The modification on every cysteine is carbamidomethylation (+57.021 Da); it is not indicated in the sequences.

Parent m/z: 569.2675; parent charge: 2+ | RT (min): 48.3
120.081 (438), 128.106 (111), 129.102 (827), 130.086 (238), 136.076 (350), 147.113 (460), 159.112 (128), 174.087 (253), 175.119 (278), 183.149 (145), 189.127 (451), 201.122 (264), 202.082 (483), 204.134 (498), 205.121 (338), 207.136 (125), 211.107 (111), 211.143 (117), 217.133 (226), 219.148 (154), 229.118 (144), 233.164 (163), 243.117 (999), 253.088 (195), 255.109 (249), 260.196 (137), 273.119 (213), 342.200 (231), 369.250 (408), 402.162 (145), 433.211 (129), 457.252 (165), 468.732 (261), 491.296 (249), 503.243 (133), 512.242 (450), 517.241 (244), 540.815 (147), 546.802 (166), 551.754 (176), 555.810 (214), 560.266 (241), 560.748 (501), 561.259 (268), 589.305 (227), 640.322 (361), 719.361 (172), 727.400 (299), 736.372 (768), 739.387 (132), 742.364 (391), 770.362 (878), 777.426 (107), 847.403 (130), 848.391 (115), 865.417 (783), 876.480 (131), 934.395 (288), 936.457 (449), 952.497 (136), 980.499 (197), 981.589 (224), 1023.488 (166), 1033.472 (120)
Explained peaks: {"y1": 147.113, "y2": 204.134, "y5": 589.305, "y6": 736.372, "y7": 865.417, "y7 2+": 433.211, "y8": 936.457, "y8 2+": 468.732, "y9": 1023.488, "y9 2+": 512.242, "b2": 202.082, "b3": 273.119, "b4": 402.162, "b8": 934.395, "y1-H2O": 129.102, "y1-NH3": 130.086, "y4-H2O": 457.252, "y7-H2O": 847.403, "y7-NH3": 848.391, "y9-H2O 2+": 503.243, "b3-H2O": 255.109, "a2": 174.087, "p-H2O 2+": 560.266, "p-NH3 2+": 560.748, "imm. F": 120.081}
Sequences that fit: {"NSAEFNRDGK": "99%"}
Modified residues: none
Monoisotopic mass: 1136.5210 Da
Intensity explained: 47%
Cleavages seen: 7 of 9
Measured neutral mass: 1136.520 Da
Residues the ladder does not order: N6-D8

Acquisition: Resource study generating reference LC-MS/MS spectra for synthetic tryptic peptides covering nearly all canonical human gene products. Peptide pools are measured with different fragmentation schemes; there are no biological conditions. Conditions of this sample: run type: standard. Acquired with HCD fragmentation. Origin: chemical peptide synthesis.